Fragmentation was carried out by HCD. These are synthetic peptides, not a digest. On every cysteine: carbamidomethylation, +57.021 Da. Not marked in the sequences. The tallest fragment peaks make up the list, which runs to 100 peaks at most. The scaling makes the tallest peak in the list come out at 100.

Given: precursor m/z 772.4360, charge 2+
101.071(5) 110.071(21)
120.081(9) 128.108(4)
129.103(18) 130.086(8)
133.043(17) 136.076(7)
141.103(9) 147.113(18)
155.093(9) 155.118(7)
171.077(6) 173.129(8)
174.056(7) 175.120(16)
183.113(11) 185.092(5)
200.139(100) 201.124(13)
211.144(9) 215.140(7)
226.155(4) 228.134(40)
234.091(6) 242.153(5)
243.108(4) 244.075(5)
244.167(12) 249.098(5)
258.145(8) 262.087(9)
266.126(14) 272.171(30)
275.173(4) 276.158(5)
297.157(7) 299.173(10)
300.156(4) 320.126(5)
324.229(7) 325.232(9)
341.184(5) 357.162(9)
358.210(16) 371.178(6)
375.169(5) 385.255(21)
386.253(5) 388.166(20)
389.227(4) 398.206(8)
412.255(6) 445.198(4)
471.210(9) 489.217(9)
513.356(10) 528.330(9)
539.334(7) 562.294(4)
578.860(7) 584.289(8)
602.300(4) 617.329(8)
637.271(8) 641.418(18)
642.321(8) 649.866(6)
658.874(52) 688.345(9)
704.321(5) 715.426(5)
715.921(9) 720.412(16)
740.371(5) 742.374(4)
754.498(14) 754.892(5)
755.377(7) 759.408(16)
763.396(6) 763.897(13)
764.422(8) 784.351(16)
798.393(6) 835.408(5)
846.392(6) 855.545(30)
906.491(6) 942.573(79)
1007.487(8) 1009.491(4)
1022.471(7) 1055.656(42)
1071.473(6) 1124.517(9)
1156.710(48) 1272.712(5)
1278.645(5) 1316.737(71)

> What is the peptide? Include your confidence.
- NICTLSTIQKLPR (99%)

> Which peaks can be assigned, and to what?
m/z 175.120: y1
m/z 272.171: y2
m/z 385.255: y3
m/z 513.356: y4
m/z 641.418: y5
m/z 754.498: y6
m/z 855.545: y7
m/z 942.573: y8
m/z 1055.656: y9
m/z 528.330: y9^2
m/z 1156.710: y10
m/z 578.860: y10^2
m/z 1316.737: y11
m/z 658.874: y11^2
m/z 715.426: y12^2
m/z 228.134: b2
m/z 388.166: b3
m/z 489.217: b4
m/z 602.300: b5
m/z 1272.712: b11
m/z 649.866: y11-18^2
m/z 471.210: b4-18
m/z 584.289: b5-18
m/z 200.139: a2
m/z 173.129: int LS-28
m/z 183.113: int LS-18
m/z 201.124: int LS
m/z 211.144: int LP
m/z 215.140: int TL
m/z 234.091: int CT-28
m/z 242.153: int IQ
m/z 244.075: int CT-18
m/z 262.087: int CT
m/z 357.162: int ICT-18
m/z 375.169: int ICT
m/z 101.071: immonium Q
m/z 133.043: immonium C(cam)
m/z 715.921: y12^2+i

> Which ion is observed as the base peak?
The ion at m/z 200.139 is a2, corresponding to the first 2 residues (NI), charge 1+, minus CO.

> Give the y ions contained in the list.
y1, y2, y3, y4, y5, y6, y7, y8, y9, y10, y11 and y12.